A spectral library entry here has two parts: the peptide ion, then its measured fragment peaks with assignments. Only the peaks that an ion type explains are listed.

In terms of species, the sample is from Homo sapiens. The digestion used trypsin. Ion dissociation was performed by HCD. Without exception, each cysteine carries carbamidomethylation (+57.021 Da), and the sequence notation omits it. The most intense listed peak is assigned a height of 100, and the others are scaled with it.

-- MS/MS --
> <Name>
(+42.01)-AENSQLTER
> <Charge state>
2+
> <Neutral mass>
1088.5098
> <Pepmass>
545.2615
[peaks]
* 101.071	4 imm Q
* 102.055	9 imm E
* 174.088	2 internal NS-CO
* 175.119	14 y1
* 202.083	3 internal NS
* 215.102	44 a2
* 225.087	11 b2-H2O
* 243.097	26 b2
* 304.160	5 y2
* 330.139	2 internal NSQ
* 357.141	7 b3
* 405.208	21 y3
* 426.157	3 b4-H2O
* 444.169	4 b4
* 518.292	30 y4
* 629.325	6 y5-NH3
* 646.351	18 y5
* 733.383	43 y6
* 829.419	6 y7-H2O
* 830.398	20 y7-NH3
* 847.425	100 y7
* 958.456	6 y8-H2O
* 959.445	8 y8-NH3
* 976.467	17 y8
Reliability: almost certain, 99%

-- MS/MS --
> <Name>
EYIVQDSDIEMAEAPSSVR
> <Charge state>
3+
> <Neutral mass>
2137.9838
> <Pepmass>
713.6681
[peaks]
* 175.089	4 internal MA-CO
* 175.118	8 y1
* 201.086	10 internal AE
* 203.084	4 internal MA
* 216.097	3 internal QD-CO
* 228.134	3 internal VQ
* 243.133	4 internal IE
* 244.092	3 internal QD
* 265.117	11 a2
* 272.122	3 internal AEA
* 273.155	17 y5++
* 275.101	3 b2-H2O
* 293.112	16 b2
* 318.092	3 internal DSD
* 332.126	8 internal EMA
* 343.159	4 internal VQD
* 388.185	12 b3-H2O
* 406.196	14 b3
* 446.151	7 internal QDSD
* 448.252	8 y4
* 487.253	8 b4-H2O
* 505.267	5 b4
* 528.277	4 y5-NH3
* 545.302	100 y5
* 616.340	50 y6
* 633.324	4 b5
* 727.365	8 y7-H2O
* 745.382	51 y7
* 816.418	37 y8
* 932.395	4 b8-H2O
* 947.459	23 y9
* 950.406	16 b8
* 1045.488	3 b9-H2O
* 1058.487	3 y10-H2O
* 1063.490	7 b9
* 1076.499	10 y10
* 1174.527	3 b10-H2O
* 1192.534	19 b10
Reliability: almost certain, 99%